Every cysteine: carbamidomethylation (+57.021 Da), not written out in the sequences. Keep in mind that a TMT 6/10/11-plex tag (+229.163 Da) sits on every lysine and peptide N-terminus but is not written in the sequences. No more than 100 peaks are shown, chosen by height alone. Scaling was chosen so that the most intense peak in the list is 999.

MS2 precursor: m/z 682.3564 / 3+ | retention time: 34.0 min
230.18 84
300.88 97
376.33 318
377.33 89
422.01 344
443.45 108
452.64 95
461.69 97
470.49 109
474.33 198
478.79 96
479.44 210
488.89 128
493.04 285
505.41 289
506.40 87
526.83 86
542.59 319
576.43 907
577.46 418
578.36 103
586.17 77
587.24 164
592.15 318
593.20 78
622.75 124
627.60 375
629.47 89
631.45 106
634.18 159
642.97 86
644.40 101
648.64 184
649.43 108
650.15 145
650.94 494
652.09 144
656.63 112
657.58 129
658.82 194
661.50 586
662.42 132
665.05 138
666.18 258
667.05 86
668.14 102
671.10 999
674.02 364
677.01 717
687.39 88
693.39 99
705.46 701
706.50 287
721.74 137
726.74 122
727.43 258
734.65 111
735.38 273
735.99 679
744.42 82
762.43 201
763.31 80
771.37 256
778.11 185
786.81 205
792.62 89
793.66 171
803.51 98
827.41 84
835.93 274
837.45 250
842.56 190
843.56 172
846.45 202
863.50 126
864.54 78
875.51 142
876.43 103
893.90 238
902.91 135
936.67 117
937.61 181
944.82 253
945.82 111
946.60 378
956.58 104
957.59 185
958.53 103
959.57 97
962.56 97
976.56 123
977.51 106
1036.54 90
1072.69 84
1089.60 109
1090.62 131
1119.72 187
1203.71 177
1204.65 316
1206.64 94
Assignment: EDSNSLTLNHEAEK
ID confidence: 0.99
Modified residues: only the fixed ones; Molecular formula: C80[13C]8H143N21[15N]2O32; Monoisotopic mass: 2044.0479 Da; Explained intensity: 33%; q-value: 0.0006; Taxon: Homo sapiens; Observed mass: 2044.047 Da; Stretches of unproven order: E1-D2, S3-S5
Assignments: y1 (376.33) | y1 M+1 (377.33) | y5^2 (422.01) | b2 (474.33) | b7^2 (488.89) | y2 (505.41) | y2 M+1 (506.40) | y3 (576.43) | y3 M+1 (577.46) | y8^2 (586.17) | b10^2 (671.10) | y4 (705.46) | y4 M+1 (706.50) | b11^2 (735.38) | b5-18 (744.42) | b5 (762.43) | b5 M+1 (763.31) | y12^2 (786.81) | y5 (842.56) | b6 (875.51) | b6 M+1 (876.43) | y6 (956.58) | b7 (976.56) | b8 (1089.60) | b9 (1203.71)

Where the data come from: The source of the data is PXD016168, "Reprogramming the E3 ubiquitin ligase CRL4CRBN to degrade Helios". Material from Homo sapiens was analysed. Conditions of this sample: run type: fraction series; strain: Jurkat; material: cells; health: T-cell acute lymphoblastic leukemia cell line; time: 4 hours; tmt channels: vehicle (DMSO) x3, ALV1 1 µM, ALV2 1 µM; fraction: 16. Protein digestion was performed with trypsin. The instrument in this experiment was Orbitrap Fusion Lumos; ions were fragmented by CID. The fragment scans are low resolution (about ±0.5 m/z).